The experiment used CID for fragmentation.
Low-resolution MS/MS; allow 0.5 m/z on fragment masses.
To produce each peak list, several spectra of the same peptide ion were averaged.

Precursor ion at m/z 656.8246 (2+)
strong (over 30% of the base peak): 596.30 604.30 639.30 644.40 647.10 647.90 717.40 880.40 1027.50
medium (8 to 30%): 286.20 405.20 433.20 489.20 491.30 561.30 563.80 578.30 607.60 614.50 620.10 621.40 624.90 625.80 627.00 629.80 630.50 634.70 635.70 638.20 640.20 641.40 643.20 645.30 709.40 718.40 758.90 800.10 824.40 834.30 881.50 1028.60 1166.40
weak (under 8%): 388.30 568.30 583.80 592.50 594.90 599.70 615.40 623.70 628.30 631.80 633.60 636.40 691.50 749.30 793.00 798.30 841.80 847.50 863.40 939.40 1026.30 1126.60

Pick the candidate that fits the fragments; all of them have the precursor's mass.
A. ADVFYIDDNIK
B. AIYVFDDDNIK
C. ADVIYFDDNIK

Select A (ADVFYIDDNIK). b and y ions with a match: 15 for A, 8 for B and 11 for C.

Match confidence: 99%
Assignments:
* 880.40 = y7
* 717.40 = y6
* 1027.50 = y8
* 604.30 = y5
* 596.30 = b5
* 621.40 = y10^2+
* 709.40 = b6
* 563.80 = y9^2+
* 489.20 = y4
* 1166.40 = b10
* 433.20 = b4
* 881.50 = y7 iso1
* 824.40 = b7
* 286.20 = b3
* 718.40 = y6 iso1
* 405.20 = a4
* 1028.60 = y8 iso1
* 578.30 = b5-H2O
* 568.30 = a5
* 1126.60 = y9
* 863.40 = y7-NH3
* 939.40 = b8